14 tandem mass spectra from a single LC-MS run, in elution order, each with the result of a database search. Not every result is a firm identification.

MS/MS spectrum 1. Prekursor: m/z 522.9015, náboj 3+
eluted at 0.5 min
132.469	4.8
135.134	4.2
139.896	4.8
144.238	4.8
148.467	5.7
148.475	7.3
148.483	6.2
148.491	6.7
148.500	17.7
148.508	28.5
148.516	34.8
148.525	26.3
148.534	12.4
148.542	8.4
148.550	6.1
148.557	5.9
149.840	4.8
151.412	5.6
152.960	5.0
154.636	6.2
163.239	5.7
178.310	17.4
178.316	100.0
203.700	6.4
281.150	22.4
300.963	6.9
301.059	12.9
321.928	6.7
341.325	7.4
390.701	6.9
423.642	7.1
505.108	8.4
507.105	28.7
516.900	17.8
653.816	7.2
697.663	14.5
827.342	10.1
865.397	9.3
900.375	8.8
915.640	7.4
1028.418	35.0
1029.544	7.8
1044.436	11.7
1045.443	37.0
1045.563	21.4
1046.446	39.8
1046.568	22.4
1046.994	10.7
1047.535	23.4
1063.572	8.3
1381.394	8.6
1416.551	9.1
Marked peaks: none made
Peptide: unidentified

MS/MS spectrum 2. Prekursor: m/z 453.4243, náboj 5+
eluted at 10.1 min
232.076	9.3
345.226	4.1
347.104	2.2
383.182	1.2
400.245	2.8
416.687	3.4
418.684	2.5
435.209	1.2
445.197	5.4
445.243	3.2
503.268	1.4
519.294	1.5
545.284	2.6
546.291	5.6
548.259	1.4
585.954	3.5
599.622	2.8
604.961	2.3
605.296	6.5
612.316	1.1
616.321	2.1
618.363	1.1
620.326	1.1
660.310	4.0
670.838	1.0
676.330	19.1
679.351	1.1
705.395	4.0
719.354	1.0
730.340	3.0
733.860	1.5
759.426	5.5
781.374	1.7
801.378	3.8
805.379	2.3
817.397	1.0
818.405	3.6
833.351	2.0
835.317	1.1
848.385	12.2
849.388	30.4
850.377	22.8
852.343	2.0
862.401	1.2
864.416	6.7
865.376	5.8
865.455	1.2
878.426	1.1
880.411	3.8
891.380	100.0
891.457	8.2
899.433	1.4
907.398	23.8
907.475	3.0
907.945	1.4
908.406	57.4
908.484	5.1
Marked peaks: none made
Peptide: no peptide assigned

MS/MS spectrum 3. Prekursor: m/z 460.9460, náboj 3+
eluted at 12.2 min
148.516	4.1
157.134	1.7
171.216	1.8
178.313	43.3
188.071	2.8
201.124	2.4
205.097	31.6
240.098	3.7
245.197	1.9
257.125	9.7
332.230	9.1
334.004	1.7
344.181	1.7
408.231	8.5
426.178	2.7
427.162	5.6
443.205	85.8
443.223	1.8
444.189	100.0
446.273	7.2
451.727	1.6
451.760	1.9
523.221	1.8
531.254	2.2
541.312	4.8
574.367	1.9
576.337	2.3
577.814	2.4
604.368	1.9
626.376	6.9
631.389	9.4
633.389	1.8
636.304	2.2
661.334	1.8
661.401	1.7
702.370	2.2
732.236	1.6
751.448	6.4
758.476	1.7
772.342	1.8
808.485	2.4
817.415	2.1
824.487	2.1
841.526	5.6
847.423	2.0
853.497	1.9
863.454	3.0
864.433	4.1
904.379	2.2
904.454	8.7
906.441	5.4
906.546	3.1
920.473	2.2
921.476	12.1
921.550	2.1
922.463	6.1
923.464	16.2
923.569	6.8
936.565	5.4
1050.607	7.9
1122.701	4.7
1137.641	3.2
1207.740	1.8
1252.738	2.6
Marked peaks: none made
Peptide: no peptide assigned

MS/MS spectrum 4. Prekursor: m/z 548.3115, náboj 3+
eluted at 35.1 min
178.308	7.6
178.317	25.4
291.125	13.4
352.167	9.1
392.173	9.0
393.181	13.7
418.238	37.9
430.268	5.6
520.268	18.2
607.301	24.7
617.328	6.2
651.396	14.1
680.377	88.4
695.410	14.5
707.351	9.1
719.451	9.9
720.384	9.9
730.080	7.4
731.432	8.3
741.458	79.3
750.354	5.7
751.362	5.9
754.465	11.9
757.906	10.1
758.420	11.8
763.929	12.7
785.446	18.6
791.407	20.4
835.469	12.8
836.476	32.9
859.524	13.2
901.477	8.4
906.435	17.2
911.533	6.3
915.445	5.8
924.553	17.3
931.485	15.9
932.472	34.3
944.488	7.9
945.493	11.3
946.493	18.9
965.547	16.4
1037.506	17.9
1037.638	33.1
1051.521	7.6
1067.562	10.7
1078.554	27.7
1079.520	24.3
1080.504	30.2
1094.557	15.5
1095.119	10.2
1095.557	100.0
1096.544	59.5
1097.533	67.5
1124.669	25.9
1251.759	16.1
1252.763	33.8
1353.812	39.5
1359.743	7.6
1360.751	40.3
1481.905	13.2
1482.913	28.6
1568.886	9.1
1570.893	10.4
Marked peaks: none made
Peptide: none found

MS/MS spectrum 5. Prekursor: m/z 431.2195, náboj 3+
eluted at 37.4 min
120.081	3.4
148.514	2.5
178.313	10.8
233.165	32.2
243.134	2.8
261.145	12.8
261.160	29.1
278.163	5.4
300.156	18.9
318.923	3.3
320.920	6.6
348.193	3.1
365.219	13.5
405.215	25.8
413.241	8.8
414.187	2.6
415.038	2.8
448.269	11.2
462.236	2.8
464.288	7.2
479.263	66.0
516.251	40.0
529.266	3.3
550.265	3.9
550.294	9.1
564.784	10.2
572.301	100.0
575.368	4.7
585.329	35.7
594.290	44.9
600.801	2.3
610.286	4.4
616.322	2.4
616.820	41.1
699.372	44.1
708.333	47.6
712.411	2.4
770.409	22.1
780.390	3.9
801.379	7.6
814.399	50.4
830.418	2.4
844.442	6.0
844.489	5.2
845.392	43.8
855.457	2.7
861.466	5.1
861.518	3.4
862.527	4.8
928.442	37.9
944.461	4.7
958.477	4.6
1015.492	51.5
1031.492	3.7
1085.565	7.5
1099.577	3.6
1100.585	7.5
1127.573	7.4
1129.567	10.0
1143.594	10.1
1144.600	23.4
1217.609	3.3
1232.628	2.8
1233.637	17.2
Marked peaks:
464.288: y4
830.418: y7 +DNH
944.461: y8 +N
1031.492: y9 +S
516.251: y9^2
278.163: z2 +KF
448.269: z4 +LG
585.329: z5 +H
699.372: z6 +N
814.399: z7 +D
928.442: z8 +N
564.784: z10^2 +IS
261.160: b2 +FI
348.193: b3 +S
462.236: b4 +N
365.219: c3 +FIS
479.263: c4 +N
594.290: c5 +D
708.333: c6 +N
845.392: c7 +H
958.477: c8 +L
1015.492: c9 +G
1143.594: c10 +K
572.301: c10^2
1129.567: z10+H
233.165: a2
120.081: imm(F)
Peptide: FISNDNHLGKF
ID confidence: secure, 99%
Other contenders: -
Modified residues: none; Mass error: +0.8 ppm; Intensity explained: 70%; Bond coverage: 10 of 10; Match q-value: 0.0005; Order not shown by the fragments: none

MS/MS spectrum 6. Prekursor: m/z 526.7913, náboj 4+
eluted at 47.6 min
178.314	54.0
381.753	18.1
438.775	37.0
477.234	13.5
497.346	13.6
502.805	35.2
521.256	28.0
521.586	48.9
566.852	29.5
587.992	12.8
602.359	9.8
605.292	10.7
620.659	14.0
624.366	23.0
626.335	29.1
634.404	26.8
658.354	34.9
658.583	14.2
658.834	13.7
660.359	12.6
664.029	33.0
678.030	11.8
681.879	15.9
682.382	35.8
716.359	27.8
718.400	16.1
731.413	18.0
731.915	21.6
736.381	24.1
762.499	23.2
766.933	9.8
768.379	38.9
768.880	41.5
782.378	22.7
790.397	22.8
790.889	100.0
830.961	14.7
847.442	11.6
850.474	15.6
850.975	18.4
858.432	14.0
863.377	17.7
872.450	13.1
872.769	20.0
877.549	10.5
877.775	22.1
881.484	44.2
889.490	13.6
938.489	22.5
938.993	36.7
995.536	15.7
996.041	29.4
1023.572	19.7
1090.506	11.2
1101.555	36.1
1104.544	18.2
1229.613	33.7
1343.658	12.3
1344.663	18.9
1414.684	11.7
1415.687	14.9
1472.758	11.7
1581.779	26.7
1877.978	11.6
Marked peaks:
660.359: y6
858.432: z8
1101.555: z10 +KD
1229.613: z11 +Q
1343.658: z12 +N
736.381: z13^2 +K
938.489: z17^2
620.659: b17^3
658.354: b18^3 +L
497.346: c5
634.404: c6 +H
762.499: c7 +K
381.753: c7^2
438.775: c8^2 +N
502.805: c9^2 +Q
566.852: c10^2 +K
624.366: c11^2 +D
681.879: c12^2 +D
731.413: c13^2 +V
766.933: c14^2 +A
830.961: c15^2 +Q
881.484: c16^2 +T
587.992: c16^3
938.993: c17^2 +D
626.335: c17^3
995.536: c18^2 +L
664.029: c18^3
1344.663: z12+H
1472.758: z13+H
718.400: PIHKNQ internal
731.915: c13^2 isotope
996.041: c18^2 isotope
Peptide: VLGPIHKNQKDDVAQTDLL
ID confidence: secure, 99%
Other contenders: -
Modified residues: none; Mass error: +1.7 ppm; Intensity explained: 50%; Bond coverage: 15 of 18; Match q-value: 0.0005; Order not shown by the fragments: V1-L2, G3-I5

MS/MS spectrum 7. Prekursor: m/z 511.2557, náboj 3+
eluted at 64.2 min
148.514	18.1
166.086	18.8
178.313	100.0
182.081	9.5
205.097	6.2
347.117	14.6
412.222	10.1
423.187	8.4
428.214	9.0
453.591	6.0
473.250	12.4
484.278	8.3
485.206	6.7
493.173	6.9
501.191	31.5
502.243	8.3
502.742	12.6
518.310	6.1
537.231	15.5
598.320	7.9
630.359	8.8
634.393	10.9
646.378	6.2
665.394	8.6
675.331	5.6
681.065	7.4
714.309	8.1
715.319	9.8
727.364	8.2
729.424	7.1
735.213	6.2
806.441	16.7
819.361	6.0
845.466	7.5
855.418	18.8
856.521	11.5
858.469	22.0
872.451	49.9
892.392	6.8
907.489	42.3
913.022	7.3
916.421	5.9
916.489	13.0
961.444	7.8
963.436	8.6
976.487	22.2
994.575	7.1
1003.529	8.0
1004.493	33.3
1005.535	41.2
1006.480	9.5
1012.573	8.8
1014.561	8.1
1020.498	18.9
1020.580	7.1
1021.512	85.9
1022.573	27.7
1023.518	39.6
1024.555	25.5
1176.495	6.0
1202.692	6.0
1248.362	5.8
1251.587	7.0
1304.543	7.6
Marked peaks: none made
Peptide: unknown

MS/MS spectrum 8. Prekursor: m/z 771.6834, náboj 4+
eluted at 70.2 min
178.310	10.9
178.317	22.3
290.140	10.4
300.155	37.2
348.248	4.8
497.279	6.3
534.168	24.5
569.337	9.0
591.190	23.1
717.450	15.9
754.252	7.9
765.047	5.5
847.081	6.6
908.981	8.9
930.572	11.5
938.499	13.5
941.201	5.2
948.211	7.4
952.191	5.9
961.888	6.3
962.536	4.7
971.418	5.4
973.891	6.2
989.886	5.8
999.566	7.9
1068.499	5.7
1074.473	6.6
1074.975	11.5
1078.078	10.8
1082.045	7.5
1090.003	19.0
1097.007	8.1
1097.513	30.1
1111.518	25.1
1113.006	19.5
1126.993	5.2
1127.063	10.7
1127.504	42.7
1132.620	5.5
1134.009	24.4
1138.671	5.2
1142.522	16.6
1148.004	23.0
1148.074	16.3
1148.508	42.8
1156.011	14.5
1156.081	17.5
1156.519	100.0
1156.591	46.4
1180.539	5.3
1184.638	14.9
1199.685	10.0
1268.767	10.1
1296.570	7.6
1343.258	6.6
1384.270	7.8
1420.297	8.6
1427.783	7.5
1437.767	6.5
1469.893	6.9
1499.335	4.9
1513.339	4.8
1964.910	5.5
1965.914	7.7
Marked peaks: none made
Peptide: unidentified

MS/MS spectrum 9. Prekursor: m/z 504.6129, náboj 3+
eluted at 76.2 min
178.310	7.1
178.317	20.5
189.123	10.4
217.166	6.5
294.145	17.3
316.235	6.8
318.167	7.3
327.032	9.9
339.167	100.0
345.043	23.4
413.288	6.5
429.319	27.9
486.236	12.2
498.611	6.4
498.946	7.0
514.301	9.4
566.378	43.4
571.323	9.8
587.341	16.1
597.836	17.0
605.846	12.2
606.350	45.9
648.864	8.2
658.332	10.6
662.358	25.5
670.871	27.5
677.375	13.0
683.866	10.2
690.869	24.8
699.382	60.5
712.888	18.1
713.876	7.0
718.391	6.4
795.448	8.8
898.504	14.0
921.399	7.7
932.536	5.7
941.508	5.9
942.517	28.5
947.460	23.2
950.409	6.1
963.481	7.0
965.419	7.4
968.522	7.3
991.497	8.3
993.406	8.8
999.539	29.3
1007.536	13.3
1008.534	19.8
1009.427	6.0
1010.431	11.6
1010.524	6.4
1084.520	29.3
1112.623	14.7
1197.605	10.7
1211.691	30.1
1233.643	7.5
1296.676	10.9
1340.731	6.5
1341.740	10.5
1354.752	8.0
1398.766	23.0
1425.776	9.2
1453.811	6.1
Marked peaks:
189.123: y2 +GL
318.167: y3 +E
587.341: y6 +GIV
963.481: y9 +DNF
514.301: z5
571.323: z6 +G
718.391: z7 +F
947.460: z9 +DN
1084.520: z10 +H
1197.605: z11 +I
1296.676: z12 +V
712.888: z13^2 +K
597.836: b11^2
662.358: b12^2 +E
690.869: b13^2 +G
217.166: c2 +AK
316.235: c3 +V
429.319: c4 +I
566.378: c5 +H
795.448: c7 +DN
942.517: c8 +F
999.539: c9 +G
1112.623: c10 +I
1211.691: c11 +V
606.350: c11^2
1340.731: c12 +E
670.871: c12^2
699.382: c13^2 +G
1425.776: z13+H
941.508: c8-H
498.611: precursor-H2O^3
498.946: precursor-H2O^3 isotope
1341.740: c12 isotope
Peptide: AKVIHDNFGIVEGL
ID confidence: secure, 99%
Other contenders: -
Modified residues: none; Mass error: +1.6 ppm; Intensity explained: 59%; Bond coverage: 12 of 13; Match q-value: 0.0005; Order not shown by the fragments: D6-N7

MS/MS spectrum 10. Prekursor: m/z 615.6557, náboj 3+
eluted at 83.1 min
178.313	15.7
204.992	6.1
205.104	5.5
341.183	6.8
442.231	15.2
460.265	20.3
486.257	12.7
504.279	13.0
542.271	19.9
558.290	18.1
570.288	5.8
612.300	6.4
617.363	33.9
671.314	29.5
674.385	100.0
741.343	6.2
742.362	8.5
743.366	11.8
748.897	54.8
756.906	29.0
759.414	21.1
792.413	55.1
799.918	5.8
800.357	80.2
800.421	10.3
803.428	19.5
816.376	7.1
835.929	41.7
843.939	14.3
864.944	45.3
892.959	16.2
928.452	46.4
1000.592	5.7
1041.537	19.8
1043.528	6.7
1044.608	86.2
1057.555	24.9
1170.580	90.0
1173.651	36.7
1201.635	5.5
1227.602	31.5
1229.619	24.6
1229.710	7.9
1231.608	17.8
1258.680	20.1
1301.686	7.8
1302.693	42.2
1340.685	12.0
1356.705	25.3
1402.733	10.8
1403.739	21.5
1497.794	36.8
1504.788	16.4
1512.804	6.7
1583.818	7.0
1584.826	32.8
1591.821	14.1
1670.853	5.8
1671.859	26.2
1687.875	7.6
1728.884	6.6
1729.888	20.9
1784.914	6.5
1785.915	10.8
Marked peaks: none made
Peptide: not identified

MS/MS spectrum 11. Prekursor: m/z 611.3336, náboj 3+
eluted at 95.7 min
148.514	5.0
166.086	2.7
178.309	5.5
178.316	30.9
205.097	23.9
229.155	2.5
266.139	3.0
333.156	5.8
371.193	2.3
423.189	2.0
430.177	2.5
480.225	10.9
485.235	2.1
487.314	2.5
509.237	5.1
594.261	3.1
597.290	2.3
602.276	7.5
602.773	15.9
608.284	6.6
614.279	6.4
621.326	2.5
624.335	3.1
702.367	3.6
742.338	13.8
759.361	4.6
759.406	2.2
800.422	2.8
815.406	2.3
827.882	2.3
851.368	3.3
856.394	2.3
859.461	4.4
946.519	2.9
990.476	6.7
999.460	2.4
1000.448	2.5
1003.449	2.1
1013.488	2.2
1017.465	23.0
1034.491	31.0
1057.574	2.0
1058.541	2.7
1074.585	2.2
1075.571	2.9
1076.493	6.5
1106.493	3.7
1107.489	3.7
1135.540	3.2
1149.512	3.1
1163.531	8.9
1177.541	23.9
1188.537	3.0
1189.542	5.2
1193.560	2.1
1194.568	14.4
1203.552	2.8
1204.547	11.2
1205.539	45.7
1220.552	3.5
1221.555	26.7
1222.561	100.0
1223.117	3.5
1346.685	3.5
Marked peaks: none made
Peptide: unknown

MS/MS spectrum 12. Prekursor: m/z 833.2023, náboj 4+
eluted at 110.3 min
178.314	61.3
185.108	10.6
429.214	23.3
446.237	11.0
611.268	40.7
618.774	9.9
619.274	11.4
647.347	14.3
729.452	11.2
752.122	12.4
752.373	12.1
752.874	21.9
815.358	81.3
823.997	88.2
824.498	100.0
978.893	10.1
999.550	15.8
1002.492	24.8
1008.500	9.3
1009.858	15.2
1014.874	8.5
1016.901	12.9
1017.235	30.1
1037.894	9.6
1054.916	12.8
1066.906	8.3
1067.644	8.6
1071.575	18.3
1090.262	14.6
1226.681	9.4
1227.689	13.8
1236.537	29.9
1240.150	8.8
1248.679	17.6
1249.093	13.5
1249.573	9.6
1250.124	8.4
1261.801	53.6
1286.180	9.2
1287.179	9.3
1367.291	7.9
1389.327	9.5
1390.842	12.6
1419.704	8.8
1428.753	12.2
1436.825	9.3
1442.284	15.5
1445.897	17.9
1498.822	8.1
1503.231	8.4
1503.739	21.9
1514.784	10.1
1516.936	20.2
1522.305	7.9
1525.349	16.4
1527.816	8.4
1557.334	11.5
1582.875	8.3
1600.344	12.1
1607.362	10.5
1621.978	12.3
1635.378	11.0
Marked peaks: none made
Peptide: none found

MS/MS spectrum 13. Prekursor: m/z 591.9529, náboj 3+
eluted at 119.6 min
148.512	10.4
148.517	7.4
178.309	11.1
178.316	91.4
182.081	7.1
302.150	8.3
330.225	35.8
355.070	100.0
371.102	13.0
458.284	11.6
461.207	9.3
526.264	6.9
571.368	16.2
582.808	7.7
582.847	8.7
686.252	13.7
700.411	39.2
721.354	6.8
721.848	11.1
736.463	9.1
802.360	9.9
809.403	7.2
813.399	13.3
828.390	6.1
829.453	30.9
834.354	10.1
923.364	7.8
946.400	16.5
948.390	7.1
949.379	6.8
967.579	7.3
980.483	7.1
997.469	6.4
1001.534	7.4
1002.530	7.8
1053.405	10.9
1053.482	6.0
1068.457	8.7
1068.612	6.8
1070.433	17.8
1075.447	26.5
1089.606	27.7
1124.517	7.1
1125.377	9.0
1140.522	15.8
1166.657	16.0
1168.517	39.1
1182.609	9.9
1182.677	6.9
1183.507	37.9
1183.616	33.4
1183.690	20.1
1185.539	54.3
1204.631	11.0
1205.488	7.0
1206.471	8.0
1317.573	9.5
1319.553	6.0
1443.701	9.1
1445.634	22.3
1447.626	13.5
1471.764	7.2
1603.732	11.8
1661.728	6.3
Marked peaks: none made
Peptide: unidentified

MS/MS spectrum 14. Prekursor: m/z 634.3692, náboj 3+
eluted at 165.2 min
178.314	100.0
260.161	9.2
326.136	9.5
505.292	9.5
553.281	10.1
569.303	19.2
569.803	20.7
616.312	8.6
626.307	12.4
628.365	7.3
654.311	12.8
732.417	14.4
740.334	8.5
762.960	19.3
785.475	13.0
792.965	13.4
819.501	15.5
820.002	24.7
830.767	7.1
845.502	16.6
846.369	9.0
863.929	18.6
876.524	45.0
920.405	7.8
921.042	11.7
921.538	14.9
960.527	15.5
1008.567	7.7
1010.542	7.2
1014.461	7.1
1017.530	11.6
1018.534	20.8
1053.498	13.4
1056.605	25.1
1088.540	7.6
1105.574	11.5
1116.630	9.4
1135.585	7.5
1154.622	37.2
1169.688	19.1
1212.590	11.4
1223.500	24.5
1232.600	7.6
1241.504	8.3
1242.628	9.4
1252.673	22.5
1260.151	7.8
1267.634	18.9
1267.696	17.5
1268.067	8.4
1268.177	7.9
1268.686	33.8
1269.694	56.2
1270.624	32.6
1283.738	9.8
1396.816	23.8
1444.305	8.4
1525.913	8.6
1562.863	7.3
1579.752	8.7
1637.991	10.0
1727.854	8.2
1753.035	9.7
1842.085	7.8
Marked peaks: none made
Peptide: unknown

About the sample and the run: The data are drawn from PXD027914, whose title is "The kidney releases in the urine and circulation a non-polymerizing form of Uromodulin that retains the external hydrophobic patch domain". The material is from Homo sapiens. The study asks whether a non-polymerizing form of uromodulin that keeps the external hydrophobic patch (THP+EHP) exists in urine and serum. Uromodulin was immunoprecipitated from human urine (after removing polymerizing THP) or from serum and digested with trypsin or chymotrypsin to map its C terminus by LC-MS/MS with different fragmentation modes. The sample: method: Orbitrap Fusion Lumos, chymotrypsin digest, EThcD. Digestion of the proteins employed chymotrypsin. Fragmented by EThcD.